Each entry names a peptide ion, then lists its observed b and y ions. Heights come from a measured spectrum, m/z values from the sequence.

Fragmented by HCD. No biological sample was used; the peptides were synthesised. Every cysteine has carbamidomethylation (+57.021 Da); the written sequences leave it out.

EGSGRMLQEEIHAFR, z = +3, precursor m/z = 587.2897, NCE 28
175.1190	16 (y1)
187.0713	5 (b2)
265.6453	55 (y4^2)
309.6368	1 (b6^2)
322.1874	43 (y2)
366.1789	2 (b7^2)
386.7086	10 (y6^2)
393.2245	48 (y3)
430.2082	8 (b8^2)
451.2299	10 (y7^2)
487.2259	3 (b5)
494.7295	13 (b9^2)
515.2593	6 (y8^2)
530.2834	100 (y4)
559.2507	22 (b10^2)
571.8013	4 (y9^2)
615.7928	5 (b11^2)
618.2664	3 (b6)
637.3215	6 (y10^2)
643.3674	37 (y5)
684.3223	17 (b12^2)
719.8408	7 (b13^2)
731.3505	14 (b7)
743.8828	9 (y12^2)
772.4100	23 (y6)
787.3988	26 (y13^2)
793.3750	3 (b14^2)
815.9095	30 (y14^2)
859.4091	15 (b8)
901.4526	24 (y7)
988.4517	13 (b9)
1029.5112	4 (y8)
1117.4943	26 (b10)
1230.5784	14 (b11)

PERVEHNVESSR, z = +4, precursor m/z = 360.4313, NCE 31
175.1190	83 (y1)
227.1026	21 (b2)
250.1294	8 (b6^3)
262.1510	17 (y2)
288.1437	11 (b7^3)
306.1610	51 (b5^2)
349.1830	100 (y3)
374.6905	92 (b6^2)
431.7119	99 (b7^2)
478.2256	74 (y4)
479.2229	21 (y8^2)
577.2940	11 (y5)
611.3148	29 (b5)
691.3369	9 (y6)
748.3737	18 (b6)

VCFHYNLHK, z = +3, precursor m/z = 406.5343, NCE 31
147.1128	78 (y1)
260.1064	23 (b2)
272.6205	2 (b4^2)
284.1717	77 (y2)
337.6847	3 (y5^2)
354.1521	3 (b5^2)
397.2558	18 (y3)
406.2141	97 (y6^2)
479.7483	34 (y7^2)
511.2987	39 (y4)
544.2336	8 (b4)
559.7637	74 (y8^2)
674.3621	100 (y5)
707.2970	4 (b5)
811.4210	53 (y6)
821.3399	6 (b6)
934.4240	2 (b7)
958.4894	4 (y7)

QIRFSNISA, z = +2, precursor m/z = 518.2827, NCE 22
177.0870	79 (y2)
290.1711	3 (y3)
373.7008	17 (b6^2)
398.2510	3 (b3)
430.2429	64 (b7^2)
473.7589	62 (b8^2)
746.3944	52 (b6)
794.4155	5 (y7)
859.4785	100 (b7)

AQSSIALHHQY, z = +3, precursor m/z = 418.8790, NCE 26
182.0812	5 (y1)
200.1030	28 (b2)
287.1350	2 (b3)
292.6324	2 (y4^2)
310.1397	5 (y2)
349.1745	2 (y5^2)
384.6930	11 (y6^2)
441.2350	15 (y7^2)
447.1987	12 (y3)
473.2487	1 (b9^2)
484.7511	17 (y8^2)
487.2511	1 (b5)
528.2671	100 (y9^2)
537.2780	1 (b10^2)
558.2882	1 (b6)
592.2964	6 (y10^2)
697.3416	11 (y5)
768.3787	22 (y6)
881.4628	4 (y7)
968.4948	1 (y8)
1055.5269	1 (y9)

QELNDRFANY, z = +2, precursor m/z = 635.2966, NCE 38
182.0812	46 (y1)
258.1085	26 (b2)
296.1241	12 (y2)
371.1925	6 (b3)
487.7382	5 (b8^2)
544.7596	23 (b9^2)
670.3307	42 (y5)
756.3635	5 (b6)
785.3577	25 (y6)
899.4006	70 (y7)
903.4319	4 (b7)
974.4690	9 (b8)
1012.4847	100 (y8)
1141.5272	20 (y9)